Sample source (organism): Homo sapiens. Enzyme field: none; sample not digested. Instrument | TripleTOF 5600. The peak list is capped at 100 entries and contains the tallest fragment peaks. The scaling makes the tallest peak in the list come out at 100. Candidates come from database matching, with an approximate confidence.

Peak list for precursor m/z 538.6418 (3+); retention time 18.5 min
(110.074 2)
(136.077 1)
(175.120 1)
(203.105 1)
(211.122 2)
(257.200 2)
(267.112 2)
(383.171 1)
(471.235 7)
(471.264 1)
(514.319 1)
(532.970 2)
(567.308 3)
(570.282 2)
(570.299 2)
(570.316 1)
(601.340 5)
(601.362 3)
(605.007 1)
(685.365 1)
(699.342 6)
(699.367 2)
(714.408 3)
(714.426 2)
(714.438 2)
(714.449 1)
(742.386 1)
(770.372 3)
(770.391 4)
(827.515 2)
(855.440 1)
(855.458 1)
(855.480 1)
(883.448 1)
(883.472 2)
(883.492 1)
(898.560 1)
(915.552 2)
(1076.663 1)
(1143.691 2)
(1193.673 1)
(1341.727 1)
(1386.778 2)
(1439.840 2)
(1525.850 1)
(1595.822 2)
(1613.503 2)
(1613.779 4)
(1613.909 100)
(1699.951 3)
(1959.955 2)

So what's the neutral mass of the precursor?
It comes to 1612.904 Da, via (m/z − 1.00728) × 3.

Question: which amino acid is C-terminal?
Arginine, R.

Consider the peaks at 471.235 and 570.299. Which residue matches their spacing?
The separation is 99.064, consistent with valine (V) at residue mass 99.068.

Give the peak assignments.
175.120,y1 +R
915.552,y8
1143.691,y10 +VE
1386.778,y12 +QD
471.235,b4
570.299,b5 +V
699.342,b6 +E
770.372,b7 +A
883.472,b8 +L
1439.840,b13
514.319,y4-17
601.340,y5-17
714.426,y6-17
827.515,y7-17
898.560,y8-17
685.365,y12-17^2
1525.850,y13-17
211.122,b2-17
742.386,a7
855.480,a8
532.970,precursor-17^3
1613.909,precursor

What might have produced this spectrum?
ARQDVEALLSRTVR
Estimated probability: 0.99
Could also be: none